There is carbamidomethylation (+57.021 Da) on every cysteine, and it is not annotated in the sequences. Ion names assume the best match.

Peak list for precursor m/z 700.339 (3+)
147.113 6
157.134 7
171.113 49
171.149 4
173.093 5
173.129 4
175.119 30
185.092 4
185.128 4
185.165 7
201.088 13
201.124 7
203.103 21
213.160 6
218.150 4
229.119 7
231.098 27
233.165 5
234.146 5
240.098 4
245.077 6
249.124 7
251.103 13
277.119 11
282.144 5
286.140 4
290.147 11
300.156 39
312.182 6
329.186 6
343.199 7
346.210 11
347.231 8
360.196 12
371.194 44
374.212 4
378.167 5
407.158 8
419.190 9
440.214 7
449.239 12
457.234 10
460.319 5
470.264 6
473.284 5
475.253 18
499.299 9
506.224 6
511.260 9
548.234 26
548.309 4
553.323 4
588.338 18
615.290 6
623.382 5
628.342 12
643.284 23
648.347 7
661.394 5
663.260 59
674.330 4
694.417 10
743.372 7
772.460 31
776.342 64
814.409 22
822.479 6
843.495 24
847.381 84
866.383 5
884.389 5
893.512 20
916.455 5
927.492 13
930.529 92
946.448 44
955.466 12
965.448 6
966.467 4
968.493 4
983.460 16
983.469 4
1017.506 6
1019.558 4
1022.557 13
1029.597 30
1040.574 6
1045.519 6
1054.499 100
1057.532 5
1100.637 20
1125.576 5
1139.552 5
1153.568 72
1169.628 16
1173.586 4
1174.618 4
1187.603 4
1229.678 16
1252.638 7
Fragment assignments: 1054.50 b10, 847.38 y7, 1153.57 b11, 776.34 y6, 663.26 y5, 171.11 internal VA, 946.45 y8, 300.16 internal ALD, 175.12 y1, 548.23 y4, 643.28 b5, 983.46 b9, 251.10 a2, 955.47 a9, 290.15 y2, 419.19 y3, 407.16 b3, 1252.64 b12, 229.12 internal LD, 201.12 internal LD-CO, 157.13 internal AL-CO, 965.45 b9-H2O, 615.29 a5, 506.22 b4, 245.08 internal DE, 1045.52 y9, 884.39 b8, 866.38 b8-H2O, 1125.58 a11, 185.13 internal AL
Best match: DYQVHPGSVAVVALDEEDR
How sure: 0.99
Molecular formula: C90H139N25O33; Monoisotopic mass: 2097.9967 Da; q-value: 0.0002; Order taken from the database: D1-Q3, P6-S8

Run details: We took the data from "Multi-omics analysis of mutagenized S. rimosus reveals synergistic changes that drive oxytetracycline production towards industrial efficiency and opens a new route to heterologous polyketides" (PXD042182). The sample is from Streptomyces rimosus subsp. rimosus. Sample details: material: cells. Digestion: trypsin. Acquisition instrument: Q Exactive HF. Peaks come from MaxQuant's processed lists, in which most multiply charged fragments are given as 1+.